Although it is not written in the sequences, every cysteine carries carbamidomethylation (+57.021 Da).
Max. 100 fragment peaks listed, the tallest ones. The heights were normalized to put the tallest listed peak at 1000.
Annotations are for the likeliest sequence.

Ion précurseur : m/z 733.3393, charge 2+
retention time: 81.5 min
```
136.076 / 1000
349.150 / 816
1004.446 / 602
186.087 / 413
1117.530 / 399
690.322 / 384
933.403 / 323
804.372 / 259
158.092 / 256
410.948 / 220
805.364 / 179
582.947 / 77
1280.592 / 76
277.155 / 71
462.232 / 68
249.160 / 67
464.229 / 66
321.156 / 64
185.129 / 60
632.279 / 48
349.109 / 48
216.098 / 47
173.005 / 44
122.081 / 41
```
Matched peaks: 136.076 imm Y, 158.092 a2, 185.129 LA internal, 186.087 b2, 249.160 YL-CO internal, 277.155 YL internal, 321.156 a3, 349.150 b3, 462.232 b4, 464.229 y4, 690.322 y6, 804.372 y7, 933.403 y8, 1004.446 y9, 1117.530 y10, 1280.592 y11
Match: NAYLAENPEMASR, high, 99%
Mods: none
Molecular formula: C61H96N18O22S
Monoisotopic mass: 1464.6667 Da
Precursor mass error: -1.8 ppm
Explained intensity: 88%
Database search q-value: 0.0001

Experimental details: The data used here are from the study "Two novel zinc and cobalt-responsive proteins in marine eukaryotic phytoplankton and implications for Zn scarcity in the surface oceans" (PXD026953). Log-phase biomass pooled from duplicate cultures; SDS/HEPES lysis, DTT/iodoacetamide, magnetic bead (SP3-like) cleanup, overnight trypsin digestion; reverse-phase LC-MS/MS on a Q Exactive, technical triplicate injections, spectral counting. The sample: organism: Thalassiosira pseudonana; strain: CCMP1335; material: whole cells; treatment: zinc added (no cobalt); time: log phase; medium: EDTA-buffered trace metal seawater medium. Digestion was done with trypsin. Source instrument: Q Exactive.